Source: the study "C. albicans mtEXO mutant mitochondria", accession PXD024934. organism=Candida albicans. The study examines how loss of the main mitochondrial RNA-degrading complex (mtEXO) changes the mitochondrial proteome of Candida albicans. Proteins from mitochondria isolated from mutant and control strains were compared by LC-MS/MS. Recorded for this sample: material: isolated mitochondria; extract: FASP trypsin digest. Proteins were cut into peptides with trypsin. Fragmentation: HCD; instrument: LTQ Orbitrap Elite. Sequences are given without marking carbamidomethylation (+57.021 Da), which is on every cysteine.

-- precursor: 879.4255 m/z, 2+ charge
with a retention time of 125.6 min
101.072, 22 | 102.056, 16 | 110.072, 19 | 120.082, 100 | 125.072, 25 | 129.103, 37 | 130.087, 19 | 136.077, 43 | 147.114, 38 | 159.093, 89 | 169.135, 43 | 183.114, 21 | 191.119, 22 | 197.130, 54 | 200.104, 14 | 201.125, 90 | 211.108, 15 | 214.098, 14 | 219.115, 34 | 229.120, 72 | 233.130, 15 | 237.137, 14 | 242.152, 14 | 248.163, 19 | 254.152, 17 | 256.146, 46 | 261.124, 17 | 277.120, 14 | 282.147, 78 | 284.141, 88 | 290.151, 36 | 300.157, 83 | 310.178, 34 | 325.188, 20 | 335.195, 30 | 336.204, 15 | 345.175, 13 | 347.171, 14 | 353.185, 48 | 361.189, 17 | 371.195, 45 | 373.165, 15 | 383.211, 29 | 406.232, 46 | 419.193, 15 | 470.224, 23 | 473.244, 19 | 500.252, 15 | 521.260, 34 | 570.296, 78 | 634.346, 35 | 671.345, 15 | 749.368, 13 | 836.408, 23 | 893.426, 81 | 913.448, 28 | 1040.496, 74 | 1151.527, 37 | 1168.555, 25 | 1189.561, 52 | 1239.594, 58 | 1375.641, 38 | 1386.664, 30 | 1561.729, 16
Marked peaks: 147.114 [y1 +K], 310.178 [y2 +Y], 473.244 [y3 +Y], 570.296 [y4 +P], 671.345 [y5 +T], 913.448 [y8 +GGQ], 1189.561 [y10 +FE], 1375.641 [y11 +W], 1561.729 [y12 +W], 197.130 [b2 +VP], 383.211 [b3 +W], 129.103 [y1-18], 130.087 [y1-17], 169.135 [a2], 470.224 [int. PWW], 101.072 [imm(Q)], 102.056 [imm(E)], 120.082 [imm(F)], 136.077 [imm(Y)], 159.093 [imm(W)]
Matches:
1. VPWWFEGGQTPYYK - 99%
Modified residues: none
Elemental formula: C88H112N18O21
Monoisotopic mass: 1756.8249 Da
From protein: Mitochondrial 54S ribosomal protein YmL10/YmL18 (MRPL10, Q59ZI7)
Position in protein: 69-82
Organism: Candida albicans
Precursor neutral mass: 1756.836 Da